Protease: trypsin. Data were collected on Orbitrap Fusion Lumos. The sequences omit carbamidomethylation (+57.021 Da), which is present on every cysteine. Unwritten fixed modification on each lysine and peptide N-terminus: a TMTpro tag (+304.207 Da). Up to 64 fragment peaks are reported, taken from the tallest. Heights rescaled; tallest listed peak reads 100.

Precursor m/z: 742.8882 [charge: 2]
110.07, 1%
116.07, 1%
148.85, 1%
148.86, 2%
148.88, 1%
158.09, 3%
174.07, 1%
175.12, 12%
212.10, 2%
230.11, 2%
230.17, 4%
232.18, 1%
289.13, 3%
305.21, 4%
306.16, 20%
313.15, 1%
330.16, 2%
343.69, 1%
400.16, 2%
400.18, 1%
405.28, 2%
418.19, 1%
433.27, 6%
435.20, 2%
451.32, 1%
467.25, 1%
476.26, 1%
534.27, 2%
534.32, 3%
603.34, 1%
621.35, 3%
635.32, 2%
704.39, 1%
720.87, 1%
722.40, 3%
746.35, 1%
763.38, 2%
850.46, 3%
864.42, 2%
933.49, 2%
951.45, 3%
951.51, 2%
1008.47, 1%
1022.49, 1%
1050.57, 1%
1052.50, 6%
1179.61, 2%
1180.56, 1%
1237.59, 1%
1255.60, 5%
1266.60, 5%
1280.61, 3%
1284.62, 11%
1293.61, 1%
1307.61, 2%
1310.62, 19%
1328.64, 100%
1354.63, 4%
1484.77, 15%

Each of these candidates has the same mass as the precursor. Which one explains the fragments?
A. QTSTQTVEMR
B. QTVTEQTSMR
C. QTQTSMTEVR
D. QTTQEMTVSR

(A)
b and y ions that find a matching peak: 17 for A, 7 for B, 7 for C and 5 for D.

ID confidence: 99%
Fragment assignments:
175.12	y1 +R
306.16	y2 +M
435.20	y3 +E
534.27	y4 +V
635.32	y5 +T
763.38	y6 +Q
864.42	y7 +T
951.45	y8 +S
1052.50	y9 +T
433.27	b1 +Q
534.32	b2 +T
621.35	b3 +S
722.40	b4 +T
850.46	b5 +Q
951.51	b6 +T
1050.57	b7 +V
1179.61	b8 +E
158.09	y1-NH3
289.13	y2-NH3
746.35	y6-NH3
603.34	b3-H2O
704.39	b4-H2O
933.49	b6-H2O
405.28	a1
1484.77	precursor
418.19	int TSTQ
305.21	tag ion